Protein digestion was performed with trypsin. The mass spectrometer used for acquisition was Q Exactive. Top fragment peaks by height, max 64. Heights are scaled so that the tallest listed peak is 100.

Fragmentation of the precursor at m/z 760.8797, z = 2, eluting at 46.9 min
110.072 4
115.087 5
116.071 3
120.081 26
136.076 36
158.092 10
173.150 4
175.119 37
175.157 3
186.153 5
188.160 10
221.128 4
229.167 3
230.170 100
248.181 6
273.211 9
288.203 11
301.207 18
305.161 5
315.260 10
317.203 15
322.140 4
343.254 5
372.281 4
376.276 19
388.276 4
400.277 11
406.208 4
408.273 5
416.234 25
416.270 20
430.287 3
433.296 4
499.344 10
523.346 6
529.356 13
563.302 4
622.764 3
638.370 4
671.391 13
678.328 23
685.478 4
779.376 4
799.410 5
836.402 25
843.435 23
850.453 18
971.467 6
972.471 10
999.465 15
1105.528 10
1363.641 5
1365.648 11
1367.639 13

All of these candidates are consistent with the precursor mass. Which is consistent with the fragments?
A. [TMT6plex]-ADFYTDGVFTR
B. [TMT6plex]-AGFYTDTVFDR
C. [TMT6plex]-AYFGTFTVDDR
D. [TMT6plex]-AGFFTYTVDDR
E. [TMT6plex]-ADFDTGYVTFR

Answer: E
Match counts for b and y ions: 6 for A, 2 for B, 2 for C, 2 for D and 10 for E.

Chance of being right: 0.99
Explained peaks: y1 175.12; y7 843.44; y9 1105.53; b1 301.21; b2 416.23; b3 563.30; b4 678.33; b5 779.38; b6 836.40; b7 999.47; y1-NH3 158.09; y2-NH3 305.16; y3-NH3 406.21; a1 273.21; a7 971.47; internal-TGY 322.14; Imm-F 120.08; Imm-Y 136.08; intact tag 230.17